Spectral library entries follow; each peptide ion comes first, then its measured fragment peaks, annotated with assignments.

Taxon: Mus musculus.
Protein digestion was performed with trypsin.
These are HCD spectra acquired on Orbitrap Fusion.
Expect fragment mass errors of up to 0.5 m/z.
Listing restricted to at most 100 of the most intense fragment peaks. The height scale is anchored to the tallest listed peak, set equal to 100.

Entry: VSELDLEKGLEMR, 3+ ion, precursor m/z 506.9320
127.01	32	?
129.05	40	?
157.04	59	y1-H2O
158.98	95	?
175.10	37	y1
187.08	28	b2
201.09	14	?
215.14	25	b4 2+
217.07	29	?
228.20	12	?
267.12	13	?
273.40	14	?
300.16	12	?
306.20	41	y2
340.04	16	?
372.17	14	?
383.89	23	?
392.46	15	?
401.22	19	a4
409.40	27	?
440.23	16	?
445.31	16	?
474.02	26	y12 3+
488.50	50	y8 2+
502.69	21	?
545.68	62	y9 2+
546.92	20	?
549.63	16	?
558.49	16	?
599.28	14	?
602.44	41	y10 2+
603.43	20	?
605.28	58	y5
651.63	26	?
666.82	32	y11 2+
667.61	24	?
701.42	11	y12-H2O 2+
710.50	100	y12 2+
711.15	26	?
715.31	14	?
733.39	38	y6
779.50	24	?
801.55	10	?
862.43	39	y7
863.37	10	y7 13C
864.46	10	?
867.45	22	?
883.60	9	?
904.01	7	?
928.99	9	?
933.34	5	?
944.65	5	?
975.58	21	y8
976.50	13	y8 13C
1028.49	4	?
1046.65	5	?
1074.64	4	?
1083.79	4	?
1090.56	25	y9
1091.58	12	y9 13C
1114.55	3	?
1115.38	7	?
1124.74	2	?
1141.52	2	?
1147.80	2	?
1164.42	2	?
1203.69	11	y10
1204.96	3	?
1205.63	1	?
1221.62	2	?
1227.37	2	?
1231.05	3	?
1301.73	3	?
1302.79	1	?
1389.47	1	?
1469.64	2	?
ID confidence: 0.99

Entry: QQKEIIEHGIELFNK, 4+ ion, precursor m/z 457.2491
129.01	97	y1-H2O or b2 2+
130.05	25	?
147.05	25	y1
156.95	59	?
175.07	19	?
185.13	68	?
213.12	26	?
226.11	23	?
243.10	18	y2-H2O
244.08	17	?
261.13	41	y2
291.33	21	?
300.02	10	?
321.10	8	?
322.17	8	?
324.31	9	?
367.16	8	b3-H2O
377.63	10	?
408.19	30	y3
414.21	23	?
479.28	27	y8 2+
495.08	18	?
497.26	25	b4-NH3
514.38	20	b4
517.32	19	?
521.25	15	y4
523.54	50	b9-H2O 2+
524.36	17	?
566.12	15	?
600.51	18	y10 2+
610.33	14	b5-NH3
630.39	22	?
644.60	29	b11-H2O 2+
650.36	14	y5
687.30	16	?
700.67	7	?
701.36	100	b12-H2O 2+ or b12-NH3 2+
702.34	29	?
703.44	9	?
756.39	14	?
757.42	9	?
800.49	11	?
801.43	5	?
820.49	13	y7
821.58	5	y7 13C
835.32	4	?
852.48	3	b7-NH3
906.37	2	?
921.42	2	?
922.59	3	?
940.47	3	y8-NH3
957.47	5	y8
958.48	5	?
1034.89	1	?
1046.59	3	b9-NH3
1047.84	2	?
1052.65	1	?
1053.65	1	?
1086.62	1	y9
1159.75	1	?
1160.65	1	?
1200.67	1	?
1288.73	1	?
1298.69	1	?
1401.68	2	?
ID confidence: 0.99